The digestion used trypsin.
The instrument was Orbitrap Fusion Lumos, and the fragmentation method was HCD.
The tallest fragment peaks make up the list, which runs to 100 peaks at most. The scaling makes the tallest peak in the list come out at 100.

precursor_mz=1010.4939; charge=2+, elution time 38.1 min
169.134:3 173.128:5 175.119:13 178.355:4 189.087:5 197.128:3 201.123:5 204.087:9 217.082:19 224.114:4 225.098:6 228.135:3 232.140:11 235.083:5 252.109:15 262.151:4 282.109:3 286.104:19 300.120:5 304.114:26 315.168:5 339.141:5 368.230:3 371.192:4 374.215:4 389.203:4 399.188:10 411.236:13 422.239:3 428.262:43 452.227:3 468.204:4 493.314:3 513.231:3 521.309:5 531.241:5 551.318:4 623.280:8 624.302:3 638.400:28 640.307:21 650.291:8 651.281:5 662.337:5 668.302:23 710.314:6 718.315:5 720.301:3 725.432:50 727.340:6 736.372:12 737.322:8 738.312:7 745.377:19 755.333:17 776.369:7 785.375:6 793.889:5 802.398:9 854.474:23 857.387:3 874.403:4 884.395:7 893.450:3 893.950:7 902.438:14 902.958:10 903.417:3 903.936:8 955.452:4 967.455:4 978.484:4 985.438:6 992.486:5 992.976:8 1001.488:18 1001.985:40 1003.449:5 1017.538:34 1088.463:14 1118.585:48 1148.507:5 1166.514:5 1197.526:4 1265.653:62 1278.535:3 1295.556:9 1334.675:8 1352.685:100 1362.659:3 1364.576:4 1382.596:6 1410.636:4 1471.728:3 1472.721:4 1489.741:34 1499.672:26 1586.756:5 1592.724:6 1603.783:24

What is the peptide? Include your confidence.
SESINHSFTYESPLPVGR
Reliability: firm
Other contenders: none found

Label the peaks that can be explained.
internal PV-CO 169.134
internal SI-CO 173.128
y(1) 175.119
a(2) 189.087
internal PV 197.128
internal SI 201.123
b(2) 217.082
internal NH-CO 224.114
internal HS 225.098
internal IN 228.135
y(2) 232.140
internal NH 252.109
b(3)-H2O 286.104
b(3) 304.114
internal SIN 315.168
internal NHS 339.141
b(4)-H2O 399.188
y(4)-NH3 411.236
y(4) 428.262
internal SINH 452.227
b(5)-H2O 513.231
b(5) 531.241
y(6) 638.400
a(6) 640.307
b(6)-H2O 650.291
b(6) 668.302
y(7) 725.432
a(7) 727.340
y(13)-H2O++ 736.372
b(7)-H2O 737.322
b(7)-NH3 738.312
y(13)++ 745.377
b(7) 755.333
y(14)-NH3++ 793.889
y(14)++ 802.398
y(8) 854.474
b(8)-H2O 884.395
y(16)-H2O++ 893.450
y(16)-NH3++ 893.950
b(9)-H2O 985.438
precursor-H2O++ 1001.488
precursor-NH3++ 1001.985
b(9) 1003.449
y(9) 1017.538
y(10) 1118.585
b(10)-H2O 1148.507
b(10) 1166.514
y(11) 1265.653
b(11)-NH3 1278.535
b(11) 1295.556
y(12)-H2O 1334.675
y(12) 1352.685
b(12)-H2O 1364.576
b(12) 1382.596
y(13)-H2O 1471.728
y(13)-NH3 1472.721
y(13) 1489.741
y(14)-NH3 1586.756
b(14) 1592.724
y(14) 1603.783

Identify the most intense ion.
Ion: y(12). m/z: 1352.685. Corresponds to the last 12 residues (SFTYESPLPVGR), charge 1+.

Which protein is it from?
Proteasome subunit alpha type-1-A (PAF1, P34066), residues 90 to 107; it is shared, with other genes numbering 3.